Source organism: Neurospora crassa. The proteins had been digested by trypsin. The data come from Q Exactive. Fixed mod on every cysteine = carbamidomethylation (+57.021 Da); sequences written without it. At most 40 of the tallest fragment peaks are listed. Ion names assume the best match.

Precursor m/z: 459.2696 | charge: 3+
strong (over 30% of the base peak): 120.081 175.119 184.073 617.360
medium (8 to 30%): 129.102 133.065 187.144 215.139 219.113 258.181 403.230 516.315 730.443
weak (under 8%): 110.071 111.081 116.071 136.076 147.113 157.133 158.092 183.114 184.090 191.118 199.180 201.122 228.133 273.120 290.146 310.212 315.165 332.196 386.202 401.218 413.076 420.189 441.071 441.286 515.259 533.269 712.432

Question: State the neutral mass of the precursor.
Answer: From (m/z − 1.00728) × 3 we get 1374.787 Da.

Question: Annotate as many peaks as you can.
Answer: {"175.119": "y1 +R", "290.146": "y2 +D", "403.230": "y3 +L", "516.315": "y4 +L", "617.360": "y5 +T", "730.443": "y6 +L", "219.113": "b2 +FA", "332.196": "b3 +I", "533.269": "b5 +NS", "158.092": "y1-NH3", "273.120": "y2-NH3", "386.202": "y3-NH3", "712.432": "y6-H2O", "515.259": "b5-H2O", "191.118": "a2", "183.114": "internal-SL-H2O", "187.144": "internal-LT-CO", "201.122": "internal-SL", "215.139": "internal-LT", "228.133": "internal-IN", "315.165": "internal-INS", "120.081": "Imm-F"}

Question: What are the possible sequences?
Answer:
1. FAINSLLTLLDR: almost certain